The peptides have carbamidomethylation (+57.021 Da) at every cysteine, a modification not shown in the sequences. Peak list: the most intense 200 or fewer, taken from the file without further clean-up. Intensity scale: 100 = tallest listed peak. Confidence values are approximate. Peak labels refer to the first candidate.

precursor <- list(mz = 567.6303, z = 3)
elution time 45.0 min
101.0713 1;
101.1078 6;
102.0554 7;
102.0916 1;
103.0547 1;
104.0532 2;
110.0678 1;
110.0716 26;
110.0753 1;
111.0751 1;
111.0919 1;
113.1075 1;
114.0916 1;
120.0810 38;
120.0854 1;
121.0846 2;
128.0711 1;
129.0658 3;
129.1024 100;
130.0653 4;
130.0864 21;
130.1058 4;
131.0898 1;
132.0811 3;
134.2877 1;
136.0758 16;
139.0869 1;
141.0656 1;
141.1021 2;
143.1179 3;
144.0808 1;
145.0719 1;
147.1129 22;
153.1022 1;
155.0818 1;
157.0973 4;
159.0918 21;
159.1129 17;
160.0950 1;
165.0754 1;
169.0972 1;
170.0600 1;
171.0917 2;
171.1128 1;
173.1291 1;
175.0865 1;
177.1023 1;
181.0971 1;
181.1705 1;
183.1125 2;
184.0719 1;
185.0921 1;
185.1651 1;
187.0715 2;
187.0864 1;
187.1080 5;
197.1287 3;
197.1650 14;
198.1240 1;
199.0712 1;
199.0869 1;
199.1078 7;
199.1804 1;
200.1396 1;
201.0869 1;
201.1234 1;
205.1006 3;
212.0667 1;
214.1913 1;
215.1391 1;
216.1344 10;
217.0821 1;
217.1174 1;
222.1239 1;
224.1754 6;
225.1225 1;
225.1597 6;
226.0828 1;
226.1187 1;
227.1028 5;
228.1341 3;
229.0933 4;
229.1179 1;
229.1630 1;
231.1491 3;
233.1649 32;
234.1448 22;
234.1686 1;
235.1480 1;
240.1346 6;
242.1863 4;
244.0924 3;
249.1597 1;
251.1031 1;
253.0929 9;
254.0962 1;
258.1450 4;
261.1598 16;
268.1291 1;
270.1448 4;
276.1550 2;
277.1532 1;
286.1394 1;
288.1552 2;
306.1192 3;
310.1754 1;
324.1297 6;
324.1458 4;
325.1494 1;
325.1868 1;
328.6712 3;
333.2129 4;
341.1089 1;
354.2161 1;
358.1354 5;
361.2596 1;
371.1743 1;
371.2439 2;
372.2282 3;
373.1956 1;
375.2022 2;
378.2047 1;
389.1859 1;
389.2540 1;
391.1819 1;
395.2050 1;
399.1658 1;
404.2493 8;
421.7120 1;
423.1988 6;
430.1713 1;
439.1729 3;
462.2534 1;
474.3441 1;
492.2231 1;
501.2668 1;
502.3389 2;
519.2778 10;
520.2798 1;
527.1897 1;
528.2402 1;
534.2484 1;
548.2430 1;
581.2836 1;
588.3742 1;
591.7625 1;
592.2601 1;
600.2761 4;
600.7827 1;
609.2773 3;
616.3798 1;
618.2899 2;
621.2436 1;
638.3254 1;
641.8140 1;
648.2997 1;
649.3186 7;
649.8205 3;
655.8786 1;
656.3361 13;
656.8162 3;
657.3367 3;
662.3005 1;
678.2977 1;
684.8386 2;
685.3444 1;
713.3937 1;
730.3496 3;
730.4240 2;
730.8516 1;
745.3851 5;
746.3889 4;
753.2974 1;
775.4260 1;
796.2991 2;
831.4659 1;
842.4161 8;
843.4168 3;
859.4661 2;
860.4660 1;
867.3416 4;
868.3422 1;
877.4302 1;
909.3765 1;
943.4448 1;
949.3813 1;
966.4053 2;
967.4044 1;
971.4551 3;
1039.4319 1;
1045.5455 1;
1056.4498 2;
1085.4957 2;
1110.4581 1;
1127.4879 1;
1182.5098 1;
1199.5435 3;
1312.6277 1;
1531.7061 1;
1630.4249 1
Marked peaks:
147.1129  y1
234.1448  y2
333.2129  y3
404.2493  y4
519.2778  y5
656.3361  y6
328.6712  y6++
842.4161  y7
421.7120  y7++
971.4551  y8
1085.4957  y9
1199.5435  y10
600.2761  y10++
1312.6277  y11
656.8162  y11++
730.3496  y12++
242.1863  b2
389.2540  b3
502.3389  b4
616.3798  b5
730.4240  b6
859.4661  b7
1045.5455  b8
649.3186  b10++
684.8386  b11++
129.1024  y1-H2O
130.0864  y1-NH3
216.1344  y2-H2O
217.1174  y2-NH3
501.2668  y5-H2O
638.3254  y6-H2O
534.2484  y9-H2O++
1182.5098  y10-NH3
591.7625  y10-NH3++
648.2997  y11-NH3++
224.1754  b2-H2O
225.1597  b2-NH3
371.2439  b3-H2O
372.2282  b3-NH3
713.3937  b6-NH3
101.1078  a1
214.1913  a2
361.2596  a3
474.3441  a4
831.4659  a7
143.1179  int. AV-CO
159.1129  int. VS-CO
169.0972  int. VS-H2O
171.1128  int. AV
187.0715  int. DA
187.1080  int. VS
200.1396  int. IN-CO
226.0828  int. NE-H2O
228.1341  int. IN
229.0933  int. NN
233.1649  int. LF-CO
240.1346  int. AVS-H2O
244.0924  int. NE
253.0929  int. HD
258.1450  int. AVS
261.1598  int. LF
286.1394  int. DAV
324.1297  int. HDA
324.1458  int. WH
358.1354  int. NNE
375.2022  int. FIN
423.1988  int. HDAV
430.1713  int. NEW
439.1729  int. WHD
102.0554  immonium E
110.0716  immonium H
120.0810  immonium F
159.0918  immonium W
111.0751  immonium H isotope
121.0846  immonium F isotope
130.1058  y1-H2O isotope
131.0898  y1-NH3 isotope
160.0950  immonium W isotope
234.1686  int. LF-CO isotope
235.1480  y2 isotope
254.0962  int. HD isotope
325.1494  int. WH isotope
520.2798  y5 isotope
592.2601  y10-NH3++ isotope
600.7827  y10++ isotope
649.8205  b10++ isotope
657.3367  y6 isotope
685.3444  b11++ isotope
730.8516  y12++ isotope
843.4168  y7 isotope
860.4660  b7 isotope
Candidate: KLFINNEWHDAVSK - 99%
Monoisotopic mass: 1699.8682 Da
Share of listed intensity explained: 75%
Bonds covered: 12 of 13
Source protein: Aldehyde dehydrogenase X, mitochondrial (Aldh1b1, Q9CZS1)
Residues: 40-53
Observed mass: 1699.869 Da
Stretches of unproven order: K1-L2

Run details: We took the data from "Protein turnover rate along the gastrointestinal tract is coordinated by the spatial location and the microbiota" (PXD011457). Origin (species): Mus musculus. The study measures protein turnover and expression of intestinal epithelial cell proteins in mice by in vivo stable isotope labelling over time. Five intestinal segments are compared, and germ-free mice are compared with conventionally raised mice. Conditions of this sample: fraction: SAX fraction pH 3. The protein sample was treated with trypsin for digestion. Fragment ions were generated by HCD.